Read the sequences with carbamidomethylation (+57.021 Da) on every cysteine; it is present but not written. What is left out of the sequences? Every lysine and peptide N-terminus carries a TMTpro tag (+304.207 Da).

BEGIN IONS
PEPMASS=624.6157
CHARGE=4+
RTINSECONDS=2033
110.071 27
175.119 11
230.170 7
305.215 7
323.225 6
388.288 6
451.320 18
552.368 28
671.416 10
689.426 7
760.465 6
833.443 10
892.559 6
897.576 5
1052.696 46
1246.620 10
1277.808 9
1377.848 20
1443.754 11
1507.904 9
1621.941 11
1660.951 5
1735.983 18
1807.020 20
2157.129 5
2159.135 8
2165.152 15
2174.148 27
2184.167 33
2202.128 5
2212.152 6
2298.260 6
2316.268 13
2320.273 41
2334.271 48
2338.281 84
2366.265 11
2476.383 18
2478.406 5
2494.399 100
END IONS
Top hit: TTIKPQTENNAHTK (very strong, 99%)
Theoretical neutral mass: 2494.4325 Da
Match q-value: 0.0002
From protein: BTB/POZ domain-containing protein 8 (Btbd8, D4A0X3)
Location: 627-640
Taxon: Rattus norvegicus
Observed mass: 2494.434 Da
Order not shown by the fragments: T1-K4, P5-Q6, T7-E8
Assignments: 451.320 [y_1]; 552.368 [y_2]; 689.426 [y_3]; 760.465 [y_4]; 1443.754 [y_10]; 1052.696 [b_4]; 1277.808 [b_6]; 1507.904 [b_8]; 1621.941 [b_9]; 1735.983 [b_10]; 1807.020 [b_11]; 671.416 [y_3-H2O]; 110.071 [imm H]; 305.215 [whole tag]

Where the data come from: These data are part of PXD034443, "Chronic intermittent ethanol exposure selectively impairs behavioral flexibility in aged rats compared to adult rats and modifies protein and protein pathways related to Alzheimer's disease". Sample: Rattus norvegicus. Hippocampus homogenized in 8 M urea/HEPES by sonication, reduced with TCEP, alkylated with iodoacetamide, trypsin digested; TMTpro labelled, fractionated, phosphopeptides enriched for phospho runs; analysed on Q Exactive HF. The sample: material: hippocampus; time: young adult (8 weeks old at start); tmt mix: ethanol gavage and water gavage rats; fraction: 10. Enzyme used for proteolysis: trypsin. Mass spectrometer used: Q Exactive HF.